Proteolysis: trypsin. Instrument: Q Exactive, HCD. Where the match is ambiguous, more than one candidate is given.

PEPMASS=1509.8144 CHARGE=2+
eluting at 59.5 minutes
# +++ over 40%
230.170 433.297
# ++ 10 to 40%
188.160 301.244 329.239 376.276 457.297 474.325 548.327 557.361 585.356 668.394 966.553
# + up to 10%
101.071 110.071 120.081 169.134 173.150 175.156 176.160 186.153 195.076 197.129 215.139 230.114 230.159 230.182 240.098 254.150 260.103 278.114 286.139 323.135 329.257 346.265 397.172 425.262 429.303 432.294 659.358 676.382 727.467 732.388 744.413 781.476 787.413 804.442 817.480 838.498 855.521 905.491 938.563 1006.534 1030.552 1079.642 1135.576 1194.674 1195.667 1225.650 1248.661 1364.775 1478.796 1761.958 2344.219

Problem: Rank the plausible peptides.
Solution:
* [TMT6plex]-VQQM[Oxidation]IGQIDGLITQLETTQQDGK[TMT6plex] 0.99

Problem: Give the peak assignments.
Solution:
ion	m/z
imm. Q	101.071
int. IT-H2O	197.129
int. IT	215.139
int. TQ	230.114
whole tag	230.170
int. IDG	286.139
a1+	301.244
b1+	329.239
y1+	376.276
a2+	429.303
y2+	433.297
b2+	457.297
y3+	548.327
a3+	557.361
b3+	585.356
y4-NH3+	659.358
b4-CH4SO+	668.394
y4+	676.382
b4+	732.388
b5-CH4SO+	781.476
y5-NH3+	787.413
y5+	804.442
b6-CH4SO+	838.498
y6+	905.491
b7-CH4SO+	966.553
y7+	1006.534
b7+	1030.552
b8-CH4SO+	1079.642
y8+	1135.576
b9-CH4SO+	1194.674
y9+	1248.661
b11-CH4SO+	1364.775

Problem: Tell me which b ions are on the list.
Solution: b1, b2, b3, b4 and b7.